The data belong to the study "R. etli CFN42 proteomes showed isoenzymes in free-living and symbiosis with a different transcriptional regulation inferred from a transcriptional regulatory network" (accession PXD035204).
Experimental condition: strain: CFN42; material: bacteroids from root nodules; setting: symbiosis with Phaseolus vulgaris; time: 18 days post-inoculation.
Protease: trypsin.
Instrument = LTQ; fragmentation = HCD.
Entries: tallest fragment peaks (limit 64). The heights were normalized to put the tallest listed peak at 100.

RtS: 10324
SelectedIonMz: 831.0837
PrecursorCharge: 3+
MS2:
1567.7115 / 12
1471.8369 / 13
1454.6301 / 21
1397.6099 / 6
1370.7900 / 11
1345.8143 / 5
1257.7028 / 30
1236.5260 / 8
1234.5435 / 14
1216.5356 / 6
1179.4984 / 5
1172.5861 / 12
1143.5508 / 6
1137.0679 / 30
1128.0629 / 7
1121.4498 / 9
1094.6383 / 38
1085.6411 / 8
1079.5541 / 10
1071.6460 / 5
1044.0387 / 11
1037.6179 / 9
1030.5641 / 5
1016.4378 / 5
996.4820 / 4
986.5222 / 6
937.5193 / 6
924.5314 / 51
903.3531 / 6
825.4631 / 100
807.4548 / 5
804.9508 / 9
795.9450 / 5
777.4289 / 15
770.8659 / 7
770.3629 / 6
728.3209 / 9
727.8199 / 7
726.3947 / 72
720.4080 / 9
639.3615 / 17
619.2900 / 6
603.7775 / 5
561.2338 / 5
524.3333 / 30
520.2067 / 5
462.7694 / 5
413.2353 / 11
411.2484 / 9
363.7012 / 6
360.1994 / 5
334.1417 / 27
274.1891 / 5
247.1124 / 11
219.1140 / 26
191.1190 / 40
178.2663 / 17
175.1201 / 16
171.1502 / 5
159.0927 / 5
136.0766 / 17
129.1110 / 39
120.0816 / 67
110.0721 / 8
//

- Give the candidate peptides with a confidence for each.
  FADADEAYHTLYGLVVSDLHVR [confident, 99%]

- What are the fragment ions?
  * 175.1201 = y1
* 274.1891 = y2
* 411.2484 = y3
* 524.3333 = y4
* 639.3615 = y5
* 726.3947 = y6
* 363.7012 = y6^2+
* 825.4631 = y7
* 413.2353 = y7^2+
* 924.5314 = y8
* 462.7694 = y8^2+
* 1037.6179 = y9
* 1094.6383 = y10
* 1257.7028 = y11
* 1370.7900 = y12
* 1471.8369 = y13
* 804.9508 = y14^2+
* 986.5222 = y17^2+
* 1044.0387 = y18^2+
* 1079.5541 = y19^2+
* 1137.0679 = y20^2+
* 1172.5861 = y21^2+
* 219.1140 = b2
* 334.1417 = b3
* 520.2067 = b5
* 1121.4498 = b10
* 561.2338 = b10^2+
* 1234.5435 = b11
* 1397.6099 = b12
* 1454.6301 = b13
* 727.8199 = b13^2+
* 1567.7115 = b14
* 807.4548 = y7-H2O
* 795.9450 = y14-H2O^2+
* 1128.0629 = y20-H2O^2+
* 1216.5356 = b11-H2O
* 191.1190 = a2
* 110.0721 = imm. H
* 120.0816 = imm. F
* 136.0766 = imm. Y
* 728.3209 = b13^2+ iso1

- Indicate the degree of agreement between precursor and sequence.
  Theoretical m/z 831.0799; mass error +4.5 ppm.

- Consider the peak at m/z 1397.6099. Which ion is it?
  The signal at m/z 1397.6099 corresponds to b12, namely the first 12 residues (FADADEAYHTLY), charge 1+.

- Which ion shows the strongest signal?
  Peak at m/z 825.4631, assigned y7: the last 7 residues (VSDLHVR), charge 1+.

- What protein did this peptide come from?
  Probable transcriptional regulator protein, TetR family (RHE_CH02745, Q2K6M1), residues 158 to 179.